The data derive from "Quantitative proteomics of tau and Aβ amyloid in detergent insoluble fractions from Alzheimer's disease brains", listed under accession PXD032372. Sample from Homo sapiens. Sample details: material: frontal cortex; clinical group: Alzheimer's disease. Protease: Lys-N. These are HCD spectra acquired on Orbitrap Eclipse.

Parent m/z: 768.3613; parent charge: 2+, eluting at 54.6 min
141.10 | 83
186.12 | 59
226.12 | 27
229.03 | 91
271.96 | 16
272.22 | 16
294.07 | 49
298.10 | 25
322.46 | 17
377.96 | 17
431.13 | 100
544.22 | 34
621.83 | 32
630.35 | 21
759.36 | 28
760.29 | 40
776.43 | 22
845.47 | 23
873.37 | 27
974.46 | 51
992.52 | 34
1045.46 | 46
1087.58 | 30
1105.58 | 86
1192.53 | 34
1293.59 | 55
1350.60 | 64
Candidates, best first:
  (cam)-KGTFATLSELHC(cam)D	55%
  K(cam)GTFATLSELHC(cam)D	35%
Too few site-determining ions to place the modification firmly.
Organism: Homo sapiens
Identified fragments under the best match:
- 294.07: y2
- 431.13: y3
- 544.22: y4
- 760.29: y6
- 873.37: y7
- 1045.46: y9
- 1192.53: y10
- 1293.59: y11
- 1350.60: y12
- 186.12: b1
- 776.43: b7
- 992.52: b9
- 1105.58: b10
- 621.83: b11++
- 226.12: b2-NH3
- 845.47: b8-H2O
- 1087.58: b10-H2O
- 759.36: prec-H2O++
- 298.10: internal HC(cam)